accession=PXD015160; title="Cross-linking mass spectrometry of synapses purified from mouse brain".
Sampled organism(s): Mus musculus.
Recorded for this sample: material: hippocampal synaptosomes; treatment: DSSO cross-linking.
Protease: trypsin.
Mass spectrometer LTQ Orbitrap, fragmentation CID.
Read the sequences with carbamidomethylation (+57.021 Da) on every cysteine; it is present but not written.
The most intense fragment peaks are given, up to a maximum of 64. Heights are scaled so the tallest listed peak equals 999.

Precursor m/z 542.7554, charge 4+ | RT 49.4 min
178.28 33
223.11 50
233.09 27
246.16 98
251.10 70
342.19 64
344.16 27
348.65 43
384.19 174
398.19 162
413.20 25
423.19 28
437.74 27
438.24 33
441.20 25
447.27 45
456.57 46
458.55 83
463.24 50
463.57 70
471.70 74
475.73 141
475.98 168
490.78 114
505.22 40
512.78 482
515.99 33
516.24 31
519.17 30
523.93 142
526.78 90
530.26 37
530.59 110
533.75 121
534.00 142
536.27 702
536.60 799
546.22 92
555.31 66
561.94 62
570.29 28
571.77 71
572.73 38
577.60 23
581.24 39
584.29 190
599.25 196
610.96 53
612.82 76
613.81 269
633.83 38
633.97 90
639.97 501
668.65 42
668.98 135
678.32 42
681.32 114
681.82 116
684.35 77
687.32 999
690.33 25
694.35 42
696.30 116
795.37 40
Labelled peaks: 512.78 y8++; 342.19 y8+++; 570.29 y9++ +D; 613.81 y10++ +S; 687.32 y11++ +M[+15.9949]; 458.55 y11+++; 523.93 y13+++ +PV; 561.94 y14+++ +N; 610.96 y15+++ +F; 639.97 y16+++ +S; 668.98 y17+++ +S; 251.10 b2 +YS; 599.25 b5 +SFN; 696.30 b6 +P; 795.37 b7 +V; 678.32 y11-H2O++; 233.09 b2-H2O; 581.24 b5-H2O; 223.11 a2; 344.16 internal PVM[+15.9949]; 546.22 internal PVM[+15.9949]SD
Peptide: YSSFNPVM[+15.9949]SDPNRPPCRK
How sure: firm
Other possibilities: n/a
Elemental formula: C92H142N28O29S2
Error: -0.6 ppm
Matched intensity: 44%
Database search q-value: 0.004
Protein: Carboxypeptidase E (Cpe, Q00493)
Position in protein: 285-302
Species: Mus musculus
Measured neutral mass: 2166.992 Da
Order not shown by the fragments: P11-K18